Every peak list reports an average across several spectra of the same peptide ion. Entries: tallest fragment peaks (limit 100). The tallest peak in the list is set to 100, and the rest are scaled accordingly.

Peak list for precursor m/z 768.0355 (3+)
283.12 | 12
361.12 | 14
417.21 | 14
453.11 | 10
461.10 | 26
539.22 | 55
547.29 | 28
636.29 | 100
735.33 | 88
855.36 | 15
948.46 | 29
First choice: GFQQGLYM[Oxidation]GNGGGANVVAPGYTK - good
Mods: oxidation on M8
Calculated mass: 2301.0848 Da
Matched intensity: 86%
Peaks accounted for: 283.12 y5++, 461.10 b4, 539.22 y11++, 547.29 y5-H2O, 636.29 y6, 735.33 y7, 948.46 y9

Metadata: Species sampled: Zea mays. Acquired with HCD fragmentation. Expect fragment mass errors of up to 0.5 m/z.